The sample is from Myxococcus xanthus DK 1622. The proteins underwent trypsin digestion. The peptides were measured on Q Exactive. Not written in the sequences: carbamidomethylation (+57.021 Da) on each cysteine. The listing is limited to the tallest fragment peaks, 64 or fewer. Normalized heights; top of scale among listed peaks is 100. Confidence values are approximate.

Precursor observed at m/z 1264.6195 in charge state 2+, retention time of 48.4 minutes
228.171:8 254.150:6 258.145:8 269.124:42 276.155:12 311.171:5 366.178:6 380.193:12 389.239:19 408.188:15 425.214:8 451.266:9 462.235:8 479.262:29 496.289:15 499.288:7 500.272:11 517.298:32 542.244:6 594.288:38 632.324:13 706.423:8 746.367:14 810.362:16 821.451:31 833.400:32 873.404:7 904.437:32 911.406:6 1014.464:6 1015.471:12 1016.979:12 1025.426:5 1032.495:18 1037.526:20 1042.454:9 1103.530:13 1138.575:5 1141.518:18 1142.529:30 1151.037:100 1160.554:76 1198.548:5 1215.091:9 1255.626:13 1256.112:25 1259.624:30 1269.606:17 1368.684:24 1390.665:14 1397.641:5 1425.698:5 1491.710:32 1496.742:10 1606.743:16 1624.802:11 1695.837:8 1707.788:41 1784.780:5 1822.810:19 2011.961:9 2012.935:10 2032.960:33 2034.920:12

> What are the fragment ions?
276.155 y2 +EK; 389.239 y3 +L; 517.298 y4 +Q; 632.324 y5 +D; 746.367 y6 +N; 833.400 y7 +S; 904.437 y8 +A; 1032.495 y9 +Q; 1103.530 y10 +A; 1160.554 y11 +G; 1259.624 y12 +V; 1390.665 y13 +M; 1491.710 y14 +T; 1606.743 y15 +D; 1707.788 y16 +T; 1822.810 y17 +D; 2032.960 y19 +PL; 1016.979 y19++; 1151.037 y22++ +PGN; 1215.091 y23++ +K; 228.171 b2 +VK; 496.289 b5 +PGN; 706.423 b7 +PL; 821.451 b8 +D; 1037.526 b10 +TD; 1138.575 b11 +T; 1269.606 b12 +M; 1368.684 b13 +V; 1425.698 b14 +G; 1496.742 b15 +A; 1624.802 b16 +Q; 1695.837 b17 +A; 258.145 y2-H2O; 499.288 y4-H2O; 500.272 y4-NH3; 1015.471 y9-NH3; 479.262 b5-NH3; 1256.112 prec-NH3++; 269.124 internal-PGN; 366.178 internal-PGNP; 542.244 internal-PLDTD; 594.288 internal-PGNPLD

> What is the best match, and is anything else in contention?
1. VKPGNPLDTDTMVGAQASNDQLEK [99%]

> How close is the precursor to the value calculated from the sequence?
With a calculated m/z of 1264.6185, the error comes to +0.8 ppm.

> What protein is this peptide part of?
Aldehyde dehydrogenase family protein (MXAN_5040, Q1D2C8), residues 328 to 351.